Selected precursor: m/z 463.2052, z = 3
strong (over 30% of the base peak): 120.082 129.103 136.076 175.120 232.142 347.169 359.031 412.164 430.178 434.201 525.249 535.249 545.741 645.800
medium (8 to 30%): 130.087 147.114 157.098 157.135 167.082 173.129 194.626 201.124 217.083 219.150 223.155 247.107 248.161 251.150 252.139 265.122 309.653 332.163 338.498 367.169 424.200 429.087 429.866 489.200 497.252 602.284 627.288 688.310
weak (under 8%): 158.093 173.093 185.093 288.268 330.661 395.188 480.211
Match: EYHIYM(+15.99)TSDGR, probability 99%
Formula: C59H86N16O21S
Precursor mass error: +4.6 ppm
Intensity explained: 50%
Bond coverage: 6 of 10
Measured neutral mass: 1386.594 Da
Order not shown by the fragments: E1-H3, I4-M6
Ion assignments: imm. Y 136.08, y1-17 158.09, y1 175.12, internal HI-28 223.16, y2 232.14, internal HI 251.15, a2 265.12, y3 347.17, b3-18 412.16, b3 430.18, y4 434.20, b4-18 525.25, y5 535.25, b5-18 688.31

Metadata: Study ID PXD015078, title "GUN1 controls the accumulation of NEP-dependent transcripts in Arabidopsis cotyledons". The analysed material came from Arabidopsis thaliana. Conditions of this sample: strain: Col-0; genotype: wild type; material: seedlings (cotyledons); treatment: lincomycin; time: 6 days after sowing; extract: soluble protein fraction. Digest: trypsin. Spectra were acquired on Q Exactive.